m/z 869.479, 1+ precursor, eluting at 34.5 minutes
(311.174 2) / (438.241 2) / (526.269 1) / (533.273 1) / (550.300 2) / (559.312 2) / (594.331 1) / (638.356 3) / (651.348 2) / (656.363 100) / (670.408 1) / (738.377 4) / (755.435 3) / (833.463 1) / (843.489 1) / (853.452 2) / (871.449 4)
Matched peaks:
559.312 y6
656.363 y7 +P
755.435 y8 +V
311.174 b3 +NVP
550.300 b6 +PAA
651.348 b7 +T
738.377 b8 +S
638.356 y7-H2O
533.273 b6-NH3
438.241 int(PPAAT)
Peptide: NVPPAATSL
Reliability: almost certain, 99%
Other candidates: none
Chemical formula: C38H64N10O13
Bond coverage: 6 of 8
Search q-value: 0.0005
Source protein: Drebrin (DBN1, Q16643)
Stretches of unproven order: P4-A6

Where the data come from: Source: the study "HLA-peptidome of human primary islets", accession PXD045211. The material is from Homo sapiens. Conditions of this sample: material: pancreatic islets; clinical group: non-diabetic donor; treatment: none (untreated); extract: HLA class I-bound peptides (W6/32 immunoprecipitation). No protease digestion was performed before the peptides were measured. The measurements were made on timsTOF SCP.